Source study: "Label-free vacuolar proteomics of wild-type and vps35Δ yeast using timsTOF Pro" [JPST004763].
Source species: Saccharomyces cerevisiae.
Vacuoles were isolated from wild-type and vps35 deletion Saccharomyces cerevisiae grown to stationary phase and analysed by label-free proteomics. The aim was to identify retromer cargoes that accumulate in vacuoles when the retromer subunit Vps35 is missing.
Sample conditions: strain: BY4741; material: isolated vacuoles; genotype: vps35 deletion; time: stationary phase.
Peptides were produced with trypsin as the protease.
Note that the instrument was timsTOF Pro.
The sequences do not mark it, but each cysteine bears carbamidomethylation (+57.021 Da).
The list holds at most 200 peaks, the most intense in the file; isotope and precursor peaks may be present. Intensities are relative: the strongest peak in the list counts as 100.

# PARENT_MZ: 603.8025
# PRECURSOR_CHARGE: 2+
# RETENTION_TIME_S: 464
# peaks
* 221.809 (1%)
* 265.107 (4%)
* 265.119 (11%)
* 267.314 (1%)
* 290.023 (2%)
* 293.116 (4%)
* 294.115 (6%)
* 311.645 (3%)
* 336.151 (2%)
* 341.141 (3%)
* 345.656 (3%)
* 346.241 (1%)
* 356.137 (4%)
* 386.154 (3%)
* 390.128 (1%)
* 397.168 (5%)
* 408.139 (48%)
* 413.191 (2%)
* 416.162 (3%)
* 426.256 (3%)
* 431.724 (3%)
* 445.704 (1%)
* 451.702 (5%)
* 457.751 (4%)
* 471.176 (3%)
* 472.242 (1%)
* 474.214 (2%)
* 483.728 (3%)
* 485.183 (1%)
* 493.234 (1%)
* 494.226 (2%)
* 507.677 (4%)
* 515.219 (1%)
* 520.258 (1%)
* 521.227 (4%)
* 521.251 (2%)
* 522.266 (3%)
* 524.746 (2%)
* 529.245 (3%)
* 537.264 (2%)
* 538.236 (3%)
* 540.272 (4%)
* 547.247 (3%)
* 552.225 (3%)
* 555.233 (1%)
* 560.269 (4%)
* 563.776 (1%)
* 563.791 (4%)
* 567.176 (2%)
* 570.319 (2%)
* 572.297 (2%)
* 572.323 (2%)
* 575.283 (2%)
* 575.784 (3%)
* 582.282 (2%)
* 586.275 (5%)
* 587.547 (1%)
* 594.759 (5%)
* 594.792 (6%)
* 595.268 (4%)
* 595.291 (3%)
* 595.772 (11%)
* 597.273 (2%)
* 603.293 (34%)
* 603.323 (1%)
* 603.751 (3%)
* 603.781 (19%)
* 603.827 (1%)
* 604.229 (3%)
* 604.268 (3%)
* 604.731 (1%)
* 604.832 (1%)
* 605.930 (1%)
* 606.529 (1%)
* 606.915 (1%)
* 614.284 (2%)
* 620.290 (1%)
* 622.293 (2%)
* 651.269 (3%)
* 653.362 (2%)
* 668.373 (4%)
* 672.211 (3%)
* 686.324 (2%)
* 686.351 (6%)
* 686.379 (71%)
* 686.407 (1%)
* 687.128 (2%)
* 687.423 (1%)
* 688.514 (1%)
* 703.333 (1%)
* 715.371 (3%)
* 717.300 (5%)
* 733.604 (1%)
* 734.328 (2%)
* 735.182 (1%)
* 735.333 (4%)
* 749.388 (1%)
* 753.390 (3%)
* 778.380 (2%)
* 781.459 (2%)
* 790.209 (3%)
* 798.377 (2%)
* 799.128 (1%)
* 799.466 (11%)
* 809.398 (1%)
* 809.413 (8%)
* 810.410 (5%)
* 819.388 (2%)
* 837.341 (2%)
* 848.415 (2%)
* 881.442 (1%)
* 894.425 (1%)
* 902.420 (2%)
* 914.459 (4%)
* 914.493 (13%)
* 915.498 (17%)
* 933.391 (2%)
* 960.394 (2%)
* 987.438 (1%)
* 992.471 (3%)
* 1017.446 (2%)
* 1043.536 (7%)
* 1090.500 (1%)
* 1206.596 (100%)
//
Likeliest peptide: YEDLPENAKK (confidence 0.90)
Modified residues: none
Error: -2.0 ppm
Explained intensity: 48%
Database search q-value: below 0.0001
Protein: Adenylosuccinate synthetase (ADE12, P80210)
Protein's organism: Saccharomyces cerevisiae
Order taken from the database: P5-N7, A8-K10
Annotation: 265.119 a2; 293.116 b2; 346.241 y3; 390.128 b3-H2O; 408.139 b3; 457.751 y8^2; 521.227 b4; 522.266 y9^2; 572.297 y5-NH3; 594.792 p-H2O^2; 595.291 p-H2O^2 M+1; 668.373 y6-H2O; 686.379 y6; 781.459 y7-H2O; 799.466 y7; 914.493 y8; 1043.536 y9; 1206.596 p